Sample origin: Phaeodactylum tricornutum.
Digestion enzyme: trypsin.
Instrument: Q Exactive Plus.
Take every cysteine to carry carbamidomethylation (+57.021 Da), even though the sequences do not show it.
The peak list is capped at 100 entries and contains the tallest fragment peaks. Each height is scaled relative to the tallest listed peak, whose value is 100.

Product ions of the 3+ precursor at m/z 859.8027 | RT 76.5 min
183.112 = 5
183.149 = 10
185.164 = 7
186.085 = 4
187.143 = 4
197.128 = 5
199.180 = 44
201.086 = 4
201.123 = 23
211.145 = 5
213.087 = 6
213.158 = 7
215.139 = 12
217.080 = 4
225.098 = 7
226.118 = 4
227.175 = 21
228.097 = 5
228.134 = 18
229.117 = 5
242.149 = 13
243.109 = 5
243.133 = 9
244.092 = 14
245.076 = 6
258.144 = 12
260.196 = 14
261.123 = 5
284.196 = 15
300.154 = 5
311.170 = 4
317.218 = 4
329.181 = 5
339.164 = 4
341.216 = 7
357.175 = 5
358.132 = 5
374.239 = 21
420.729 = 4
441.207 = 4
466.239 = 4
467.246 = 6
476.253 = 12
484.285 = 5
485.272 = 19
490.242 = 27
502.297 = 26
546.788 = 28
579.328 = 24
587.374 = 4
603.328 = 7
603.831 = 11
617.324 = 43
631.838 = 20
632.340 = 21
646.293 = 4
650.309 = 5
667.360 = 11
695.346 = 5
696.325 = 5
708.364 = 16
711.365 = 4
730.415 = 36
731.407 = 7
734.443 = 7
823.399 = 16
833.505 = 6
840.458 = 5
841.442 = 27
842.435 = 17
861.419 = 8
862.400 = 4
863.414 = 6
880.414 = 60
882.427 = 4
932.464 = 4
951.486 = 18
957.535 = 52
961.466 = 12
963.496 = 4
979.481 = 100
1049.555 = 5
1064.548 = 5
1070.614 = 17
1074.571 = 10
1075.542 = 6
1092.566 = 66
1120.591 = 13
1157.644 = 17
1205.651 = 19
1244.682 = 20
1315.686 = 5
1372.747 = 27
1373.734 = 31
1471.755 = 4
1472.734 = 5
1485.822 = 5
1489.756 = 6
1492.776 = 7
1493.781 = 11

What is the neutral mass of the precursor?
The value is 2576.386 Da, the product of (m/z − 1.00728) and 3.

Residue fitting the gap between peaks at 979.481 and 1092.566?
For a gap of 113.085, the match is leucine or isoleucine (L/I), with residue mass 113.084.

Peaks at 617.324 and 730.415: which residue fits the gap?
With a residue mass of 113.084, leucine or isoleucine (L/I) matches the gap of 113.091.

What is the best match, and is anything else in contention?
#1 HSALGLEDGVLLGASSLVQLDQNLK (firm, 99%)

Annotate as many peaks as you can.
SL-H2O internal 183.11, VL-CO internal 185.16, LL-CO internal 199.18, SL internal 201.12, VL internal 213.16, LE-CO internal 215.14, ED-CO internal 217.08, b2 225.10, LL internal 227.18, VQ internal 228.13, LD internal 229.12, QL internal 242.15, QN internal 243.11, LE internal 243.13, DQ internal 244.09, ED internal 245.08, y2 260.20, LGL internal 284.20, GLE internal 300.15, SALG internal 329.18, LVQ internal 341.22, QLD internal 357.18, DQN internal 358.13, y3 374.24, y7-H2O 2+ 420.73, b5 466.24, y4-H2O 484.29, y4-NH3 485.27, b10 2+ 490.24, y4 502.30, b11 2+ 546.79, b6 579.33, b12 2+ 603.33, y5 617.32, b13 2+ 631.84, b13 2+ M+1 632.34, b14 2+ 667.36, b7 708.36, y6 730.42, b8 823.40, y7-H2O 840.46, y7-NH3 841.44, b9-H2O 862.40, b9 880.41, a10 951.49, y8 957.54, b10-H2O 961.47, b10 979.48, y9 1070.61, b11 1092.57, y10 1157.64, b12 1205.65, y11 1244.68, b14-H2O 1315.69, y13 1372.75, y14 1485.82, b16-H2O 1489.76

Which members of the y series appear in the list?
y2, y3, y4, y5, y6, y8, y9, y10, y11, y13 and y14.